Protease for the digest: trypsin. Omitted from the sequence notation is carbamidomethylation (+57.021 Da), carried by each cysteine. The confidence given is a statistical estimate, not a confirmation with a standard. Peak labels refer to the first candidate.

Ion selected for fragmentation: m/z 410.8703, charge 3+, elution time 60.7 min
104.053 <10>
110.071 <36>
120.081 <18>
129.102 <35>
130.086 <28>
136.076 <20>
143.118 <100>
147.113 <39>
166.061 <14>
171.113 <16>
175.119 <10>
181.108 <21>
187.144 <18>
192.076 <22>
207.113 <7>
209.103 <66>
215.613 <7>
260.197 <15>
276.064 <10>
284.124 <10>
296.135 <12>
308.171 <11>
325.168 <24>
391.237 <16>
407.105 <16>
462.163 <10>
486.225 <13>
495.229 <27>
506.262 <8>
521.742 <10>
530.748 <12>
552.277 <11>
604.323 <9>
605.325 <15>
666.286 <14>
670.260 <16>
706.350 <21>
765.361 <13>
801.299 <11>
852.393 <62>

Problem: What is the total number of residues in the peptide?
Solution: Residue count: 11.

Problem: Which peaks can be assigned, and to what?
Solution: 147.113 -> y1; 260.197 -> y2; 391.237 -> y3; 506.262 -> y4; 765.361 -> y6; 852.393 -> y7; 495.229 -> y8++; 530.748 -> y9++; 171.113 -> b2; 129.102 -> y1-H2O; 130.086 -> y1-NH3; 486.225 -> y8-H2O++; 521.742 -> y9-H2O++; 143.118 -> a2; 181.108 -> int AH-CO; 209.103 -> int AH; 276.064 -> int CD; 296.135 -> int AHS; 308.171 -> int VAH; 407.105 -> int CDM; 462.163 -> int SVCD; 104.053 -> immonium M; 110.071 -> immonium H

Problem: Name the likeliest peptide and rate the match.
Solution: AVAHSVCDMIK
Probability correct: 99%

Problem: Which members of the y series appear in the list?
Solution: y1, y2, y3, y4, y6, y7, y8 and y9.

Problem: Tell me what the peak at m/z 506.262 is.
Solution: At m/z 506.262: y4, corresponding to the last 4 residues (DMIK), charge 1+.